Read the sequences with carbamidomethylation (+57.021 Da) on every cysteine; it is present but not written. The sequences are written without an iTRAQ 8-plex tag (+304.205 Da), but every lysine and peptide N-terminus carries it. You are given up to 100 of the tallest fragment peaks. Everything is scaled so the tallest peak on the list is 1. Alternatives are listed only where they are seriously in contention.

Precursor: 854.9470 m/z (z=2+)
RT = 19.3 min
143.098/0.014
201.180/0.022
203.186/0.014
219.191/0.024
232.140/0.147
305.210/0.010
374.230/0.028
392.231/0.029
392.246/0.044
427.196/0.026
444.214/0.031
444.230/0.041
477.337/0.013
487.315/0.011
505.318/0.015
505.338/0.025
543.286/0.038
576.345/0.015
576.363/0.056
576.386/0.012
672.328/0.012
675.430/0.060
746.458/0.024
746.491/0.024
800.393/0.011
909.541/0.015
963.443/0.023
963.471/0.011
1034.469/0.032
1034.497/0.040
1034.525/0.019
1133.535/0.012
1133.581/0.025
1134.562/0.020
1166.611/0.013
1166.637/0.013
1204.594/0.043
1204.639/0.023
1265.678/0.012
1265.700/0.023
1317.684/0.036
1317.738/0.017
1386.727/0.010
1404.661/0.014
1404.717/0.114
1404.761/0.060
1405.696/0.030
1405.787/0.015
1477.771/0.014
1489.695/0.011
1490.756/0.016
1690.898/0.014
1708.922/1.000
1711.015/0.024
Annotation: 232.14: y2 +GR | 444.21: y4 +PD | 543.29: y5 +V | 672.33: y6 +E | 800.39: y7 +Q | 963.44: y8 +Y | 1034.50: y9 +A | 1133.58: y10 +V | 1204.59: y11 +A | 1317.68: y12 +L | 392.25: b1 +S | 505.34: b2 +L | 576.36: b3 +A | 675.43: b4 +V | 746.46: b5 +A | 909.54: b6 +Y | 1166.64: b8 +QE | 1265.70: b9 +V | 1477.77: b11 +PD | 427.20: y4-NH3 | 487.32: b2-H2O | 477.34: a2 | 1708.92: prec | 305.21: intact tag
Assignment: SLAVAYQEVPDGR - 99%
Chemical formula: C68[13C]7H121N20[15N]O24
Calculated monoisotopic mass: 1707.9099 Da
Bond coverage: 10 of 12
Stretches of unproven order: P10-D11, G12-R13

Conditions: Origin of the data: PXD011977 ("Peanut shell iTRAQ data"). Biological source: Arachis hypogaea. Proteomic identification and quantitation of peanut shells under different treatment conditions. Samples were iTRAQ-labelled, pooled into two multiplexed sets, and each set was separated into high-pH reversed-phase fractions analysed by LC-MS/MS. Experimental condition: run type: fraction series; material: shell; extract: high-pH reversed-phase peptide fraction; itraq channels: mixed treatment conditions. The digest was prepared with trypsin. These spectra were measured on TripleTOF 5600.